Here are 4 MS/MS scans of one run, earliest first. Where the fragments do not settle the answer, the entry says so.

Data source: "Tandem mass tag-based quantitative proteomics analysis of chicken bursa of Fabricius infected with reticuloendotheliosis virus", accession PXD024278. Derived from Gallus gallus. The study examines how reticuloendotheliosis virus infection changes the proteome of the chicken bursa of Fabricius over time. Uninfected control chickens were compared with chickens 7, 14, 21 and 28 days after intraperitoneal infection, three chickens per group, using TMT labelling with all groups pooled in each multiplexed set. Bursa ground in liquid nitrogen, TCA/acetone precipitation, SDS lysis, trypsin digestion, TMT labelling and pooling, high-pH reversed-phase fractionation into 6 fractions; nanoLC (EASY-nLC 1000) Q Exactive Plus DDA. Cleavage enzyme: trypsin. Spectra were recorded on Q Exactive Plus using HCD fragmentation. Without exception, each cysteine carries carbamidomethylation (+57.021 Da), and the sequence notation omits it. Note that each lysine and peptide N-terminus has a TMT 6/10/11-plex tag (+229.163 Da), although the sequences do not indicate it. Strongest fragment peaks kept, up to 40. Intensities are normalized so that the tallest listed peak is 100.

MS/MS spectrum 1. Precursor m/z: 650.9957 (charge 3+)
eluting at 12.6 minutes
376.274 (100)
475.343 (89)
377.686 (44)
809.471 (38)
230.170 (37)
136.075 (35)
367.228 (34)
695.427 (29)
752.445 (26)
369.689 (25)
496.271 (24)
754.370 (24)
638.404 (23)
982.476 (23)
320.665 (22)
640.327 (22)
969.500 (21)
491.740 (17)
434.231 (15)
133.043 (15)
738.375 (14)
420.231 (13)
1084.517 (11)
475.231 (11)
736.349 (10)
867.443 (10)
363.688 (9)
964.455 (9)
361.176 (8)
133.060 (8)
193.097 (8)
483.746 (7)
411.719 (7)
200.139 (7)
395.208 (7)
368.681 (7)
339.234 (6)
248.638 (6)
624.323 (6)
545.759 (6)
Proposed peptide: unidentified

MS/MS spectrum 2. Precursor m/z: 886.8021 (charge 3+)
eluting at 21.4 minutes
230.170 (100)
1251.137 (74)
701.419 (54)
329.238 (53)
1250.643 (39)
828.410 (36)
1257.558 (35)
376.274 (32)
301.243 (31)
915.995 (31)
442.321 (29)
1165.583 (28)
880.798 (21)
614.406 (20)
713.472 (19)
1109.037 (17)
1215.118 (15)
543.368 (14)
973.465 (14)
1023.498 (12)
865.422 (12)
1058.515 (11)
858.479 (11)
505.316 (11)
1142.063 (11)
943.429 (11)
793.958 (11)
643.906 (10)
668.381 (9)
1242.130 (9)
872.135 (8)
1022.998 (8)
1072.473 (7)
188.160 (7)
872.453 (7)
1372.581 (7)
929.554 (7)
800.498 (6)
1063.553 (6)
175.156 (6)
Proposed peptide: VLTAVSEKDGQEDCYEK, near certain
Calculated mass: 2657.3827 Da | Cleavages seen: 15 of 16 | Peptide ends: one end was not made by the enzyme | Order taken from the database: G10-Q11
Ion assignments: 230.170: intact tag | 301.243: a1 | 329.238: b1 | 376.274: y1 | 442.321: b2 | 505.316: y2 | 543.368: b3 | 614.406: b4 | 643.906: b8++ | 668.381: y3 | 701.419: b9++ | 713.472: b5 | 793.958: b11++ | 800.498: b6 | 828.410: y4 | 858.479: b12++ | 865.422: y10++ | 880.798: precursor-H2O+++ | 915.995: b13++ | 929.554: b7 | 943.429: y5 | 973.465: y12++ | 1022.998: y13++ | 1023.498: y13++ M+1 | 1058.515: y14++ | 1072.473: y6 | 1109.037: y15++ | 1142.063: b16++ | 1165.583: y16++ | 1257.558: y8 | 1372.581: y9

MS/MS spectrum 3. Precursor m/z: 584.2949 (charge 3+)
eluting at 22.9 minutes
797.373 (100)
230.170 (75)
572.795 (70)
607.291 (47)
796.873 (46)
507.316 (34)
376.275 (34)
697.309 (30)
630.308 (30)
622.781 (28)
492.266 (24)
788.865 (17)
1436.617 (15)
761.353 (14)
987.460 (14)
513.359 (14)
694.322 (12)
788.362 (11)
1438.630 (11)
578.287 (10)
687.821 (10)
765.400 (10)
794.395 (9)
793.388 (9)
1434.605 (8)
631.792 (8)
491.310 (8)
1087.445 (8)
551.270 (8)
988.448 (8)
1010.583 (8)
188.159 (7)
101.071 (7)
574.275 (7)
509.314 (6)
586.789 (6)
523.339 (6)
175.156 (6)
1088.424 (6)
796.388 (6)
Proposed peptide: FDDSVVQSDMK, carrying a sodium ion in place of a proton (+21.982 Da) at an undetermined site, very likely
Ion assignments: 101.071: imm. Q | 230.170: intact tag | 376.275: y1 | 492.266: b2 | 507.316: y2 | 572.795: y8++ | 578.287: precursor-H2O+++ | 607.291: b3 | 630.308: y9++ | 687.821: y10++ | 694.322: b4 | 765.400: a5 | 793.388: b5 | 794.395: b5 M+1

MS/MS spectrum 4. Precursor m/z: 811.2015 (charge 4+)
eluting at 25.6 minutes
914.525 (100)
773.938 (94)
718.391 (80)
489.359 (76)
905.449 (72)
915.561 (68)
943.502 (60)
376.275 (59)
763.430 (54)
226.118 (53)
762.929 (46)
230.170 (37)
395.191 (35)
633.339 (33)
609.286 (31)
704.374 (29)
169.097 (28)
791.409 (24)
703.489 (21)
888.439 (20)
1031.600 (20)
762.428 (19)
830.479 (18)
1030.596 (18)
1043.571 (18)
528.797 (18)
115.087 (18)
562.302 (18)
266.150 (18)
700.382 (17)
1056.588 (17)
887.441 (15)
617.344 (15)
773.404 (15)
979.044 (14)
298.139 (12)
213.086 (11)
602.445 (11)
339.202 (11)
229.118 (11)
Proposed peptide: NVSSTPQIVEEPALPTKEEEDIK isolated at M+1, near certain
Calculated mass: 3239.7745 Da | Cleavages seen: 11 of 22 | Order taken from the database: N1-S4, P6-Q7, P12-A13, P15-D21
Ion assignments: 169.097: internal PA | 226.118: internal PQ | 229.118: internal VE | 230.170: intact tag | 298.139: internal EPA | 339.202: internal PQI | 376.275: y1 | 489.359: y2 | 617.344: b4 | 700.382: b5-H2O | 718.391: b5 | 773.938: y9++ | 830.479: y10++ | 914.525: y12++ | 943.502: b7 | 979.044: y13++ | 1043.571: y14++ | 1056.588: b8